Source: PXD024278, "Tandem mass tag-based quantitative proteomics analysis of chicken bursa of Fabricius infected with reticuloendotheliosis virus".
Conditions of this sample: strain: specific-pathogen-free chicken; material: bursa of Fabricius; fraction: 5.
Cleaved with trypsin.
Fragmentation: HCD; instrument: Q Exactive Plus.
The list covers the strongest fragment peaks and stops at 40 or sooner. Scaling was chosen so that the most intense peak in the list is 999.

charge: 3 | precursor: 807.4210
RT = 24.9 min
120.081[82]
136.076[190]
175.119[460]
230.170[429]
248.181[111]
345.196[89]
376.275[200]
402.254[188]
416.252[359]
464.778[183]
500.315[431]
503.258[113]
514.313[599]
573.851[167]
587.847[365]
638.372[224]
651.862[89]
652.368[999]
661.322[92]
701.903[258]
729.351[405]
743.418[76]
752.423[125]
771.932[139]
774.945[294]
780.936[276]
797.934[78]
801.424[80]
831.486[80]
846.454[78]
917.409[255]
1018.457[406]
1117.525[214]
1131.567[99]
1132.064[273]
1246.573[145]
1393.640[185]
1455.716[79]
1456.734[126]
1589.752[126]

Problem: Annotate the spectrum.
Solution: [(120.081, "immonium F"), (175.119, "y_1"), (230.170, "intact tag"), (345.196, "b_1"), (416.252, "b_3^2"), (464.778, "b_4^2"), (503.258, "y_4"), (514.313, "b_5^2"), (587.847, "b_6^2"), (652.368, "b_7^2"), (701.903, "b_8^2"), (729.351, "y_6"), (743.418, "b_9-18^2"), (752.423, "b_9^2"), (771.932, "b_10-18^2"), (780.936, "b_10^2"), (801.424, "parent-18^3"), (831.486, "b_3"), (846.454, "b_11^2"), (917.409, "y_8"), (1018.457, "y_9"), (1117.525, "y_10"), (1246.573, "y_11"), (1393.640, "y_12"), (1589.752, "y_14")]

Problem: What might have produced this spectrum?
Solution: (tmt)-DK(tmt)EPVFEVTGMPENVDR, very high, 99%

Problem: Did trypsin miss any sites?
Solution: 1: after K2.

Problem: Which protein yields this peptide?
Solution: Mex-3 RNA binding family member D (MEX3D, A0A8V1A5N7), residues 298 to 314 (not unique: other genes encoding it, 1).